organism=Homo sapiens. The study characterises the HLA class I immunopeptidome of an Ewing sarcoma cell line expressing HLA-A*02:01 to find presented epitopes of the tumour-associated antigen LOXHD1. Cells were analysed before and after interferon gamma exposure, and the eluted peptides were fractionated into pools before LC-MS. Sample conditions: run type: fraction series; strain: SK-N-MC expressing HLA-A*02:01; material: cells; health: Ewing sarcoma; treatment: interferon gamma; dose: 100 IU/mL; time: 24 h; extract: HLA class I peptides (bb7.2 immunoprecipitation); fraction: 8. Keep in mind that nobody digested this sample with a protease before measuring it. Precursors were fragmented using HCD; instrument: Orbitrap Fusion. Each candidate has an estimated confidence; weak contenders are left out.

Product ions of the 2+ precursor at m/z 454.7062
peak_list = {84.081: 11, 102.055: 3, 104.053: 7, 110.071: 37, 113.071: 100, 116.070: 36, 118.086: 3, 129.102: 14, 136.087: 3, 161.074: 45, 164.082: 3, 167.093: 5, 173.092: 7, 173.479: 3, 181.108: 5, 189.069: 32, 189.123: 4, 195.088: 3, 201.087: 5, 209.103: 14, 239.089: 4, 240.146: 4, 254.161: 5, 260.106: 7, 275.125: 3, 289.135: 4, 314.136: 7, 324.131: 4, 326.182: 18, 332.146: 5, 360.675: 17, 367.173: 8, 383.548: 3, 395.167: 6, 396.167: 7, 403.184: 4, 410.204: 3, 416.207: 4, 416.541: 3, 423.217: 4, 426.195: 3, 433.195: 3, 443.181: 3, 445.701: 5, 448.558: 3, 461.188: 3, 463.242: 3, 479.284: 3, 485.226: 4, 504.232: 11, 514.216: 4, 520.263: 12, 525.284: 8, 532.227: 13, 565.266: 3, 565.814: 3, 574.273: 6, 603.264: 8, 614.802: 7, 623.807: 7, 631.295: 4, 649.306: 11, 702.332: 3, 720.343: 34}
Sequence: GMAEGHHAV (high)
Error: +0.9 ppm
Share of listed intensity explained: 51%
Bond coverage: 8 of 8
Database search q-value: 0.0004
From protein: KN motif and ankyrin repeat domain-containing protein 1 (KANK1, Q14678)
Residues: 1045-1053
Organism: Homo sapiens
Residues whose order the peaks leave open: none
Peaks accounted for: 102.055 -> imm(E) | 104.053 -> imm(M) | 110.071 -> imm(H) | 118.086 -> y1 | 161.074 -> a2 | 167.093 -> GH-CO internal | 173.092 -> AE-CO internal | 181.108 -> HA-CO internal | 189.069 -> b2 | 189.123 -> y2 | 195.088 -> GH internal | 201.087 -> AE internal | 209.103 -> HA internal | 260.106 -> b3 | 275.125 -> HH internal | 324.131 -> EGH internal | 326.182 -> y3 | 332.146 -> GHH internal | 360.675 -> y7++ | 395.167 -> AEGH internal | 396.167 -> b8++ | 403.184 -> GHHA internal | 426.195 -> y8++ | 445.701 -> parent-H2O++ | 461.188 -> EGHH internal | 463.242 -> y4 | 520.263 -> y5 | 631.295 -> y6-H2O | 649.306 -> y6 | 702.332 -> y7-H2O | 720.343 -> y7